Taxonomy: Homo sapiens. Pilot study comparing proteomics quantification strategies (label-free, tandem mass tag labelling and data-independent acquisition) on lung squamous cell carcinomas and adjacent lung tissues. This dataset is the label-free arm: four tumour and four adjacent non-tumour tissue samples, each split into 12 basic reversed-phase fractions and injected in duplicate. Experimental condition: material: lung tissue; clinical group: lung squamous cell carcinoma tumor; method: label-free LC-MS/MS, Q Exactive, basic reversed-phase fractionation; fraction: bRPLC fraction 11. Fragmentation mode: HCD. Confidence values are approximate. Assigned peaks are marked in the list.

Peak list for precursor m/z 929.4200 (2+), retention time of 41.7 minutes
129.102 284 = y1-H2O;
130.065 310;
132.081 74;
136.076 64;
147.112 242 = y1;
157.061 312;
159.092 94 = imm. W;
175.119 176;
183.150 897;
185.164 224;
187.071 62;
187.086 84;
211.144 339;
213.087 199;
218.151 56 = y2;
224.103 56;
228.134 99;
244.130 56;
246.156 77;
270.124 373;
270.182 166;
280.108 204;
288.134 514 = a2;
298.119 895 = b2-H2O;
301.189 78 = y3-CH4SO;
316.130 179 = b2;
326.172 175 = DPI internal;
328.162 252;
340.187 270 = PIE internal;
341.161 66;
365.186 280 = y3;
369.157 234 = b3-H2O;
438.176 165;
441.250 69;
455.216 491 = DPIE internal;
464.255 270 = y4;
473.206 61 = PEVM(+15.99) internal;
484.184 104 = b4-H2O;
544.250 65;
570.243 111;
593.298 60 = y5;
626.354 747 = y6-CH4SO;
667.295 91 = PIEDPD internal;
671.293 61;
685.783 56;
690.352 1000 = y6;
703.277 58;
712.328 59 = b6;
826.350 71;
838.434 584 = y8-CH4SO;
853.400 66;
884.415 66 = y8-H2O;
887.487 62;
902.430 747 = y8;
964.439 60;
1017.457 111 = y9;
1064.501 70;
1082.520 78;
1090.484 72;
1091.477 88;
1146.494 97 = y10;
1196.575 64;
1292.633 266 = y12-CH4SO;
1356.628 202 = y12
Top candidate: EWADPIEDPDPEVM(+15.99)AK
Est. probability: 0.90
Modifications: oxidation on M14 | Monoisotopic mass: 1856.8138 Da | Precursor mass error: +6.2 ppm | Backbone bonds with an ion: 11 of 15 | From protein: Heterogeneous nuclear ribonucleoprotein Q (SYNCRIP, O60506)